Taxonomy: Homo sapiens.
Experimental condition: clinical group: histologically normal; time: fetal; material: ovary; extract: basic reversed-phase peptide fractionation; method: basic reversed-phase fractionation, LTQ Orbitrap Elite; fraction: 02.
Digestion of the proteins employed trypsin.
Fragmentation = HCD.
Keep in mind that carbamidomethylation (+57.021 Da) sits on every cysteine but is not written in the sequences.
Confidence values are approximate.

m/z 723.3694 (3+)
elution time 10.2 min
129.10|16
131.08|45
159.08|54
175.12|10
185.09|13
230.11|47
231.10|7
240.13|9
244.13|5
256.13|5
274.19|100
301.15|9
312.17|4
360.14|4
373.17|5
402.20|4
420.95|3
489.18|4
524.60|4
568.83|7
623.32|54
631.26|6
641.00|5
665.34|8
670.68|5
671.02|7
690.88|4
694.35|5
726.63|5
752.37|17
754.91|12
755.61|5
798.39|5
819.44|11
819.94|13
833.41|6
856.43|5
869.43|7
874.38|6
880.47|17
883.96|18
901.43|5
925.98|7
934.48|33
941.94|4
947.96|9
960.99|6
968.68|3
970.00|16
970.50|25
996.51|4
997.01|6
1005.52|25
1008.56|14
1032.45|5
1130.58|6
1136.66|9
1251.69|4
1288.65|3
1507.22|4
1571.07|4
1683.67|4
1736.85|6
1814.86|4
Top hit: SAAATEEEKDKKKEPHDVR - secure
Modified residues: none | Calculated mass: 2167.0869 Da | Explained intensity: 79% | Organism: Homo sapiens | Precursor neutral mass: 2167.086 Da | Stretches of unproven order: E8-D10, P15-D17
Explained peaks: 175.12 [y1+] | 274.19 [y2+] | 623.32 [y5+] | 312.17 [y5++] | 752.37 [y6+] | 880.47 [y7+] | 1008.56 [y8+] | 1136.66 [y9+] | 568.83 [y9++] | 754.91 [y12++] | 819.44 [y13++] | 883.96 [y14++] | 934.48 [y15++] | 970.00 [y16++] | 1005.52 [y17++] | 670.68 [y17+++] | 694.35 [y18+++] | 159.08 [b2+] | 230.11 [b3+] | 301.15 [b4+] | 402.20 [b5+] | 1032.45 [b10+] | 1288.65 [b12+] | 947.96 [b17++] | 960.99 [y16-H2O++] | 996.51 [y17-H2O++] | 997.01 [y17-NH3++] | 131.08 [a2+] | 231.10 [int(TE)] | 244.13 [int(KD)] | 360.14 [int(TEE)] | 373.17 [int(EKD)] | 489.18 [int(TEEE)] | 671.02 [y17+++ M+1] | 819.94 [y13++ M+1] | 970.50 [y16++ M+1]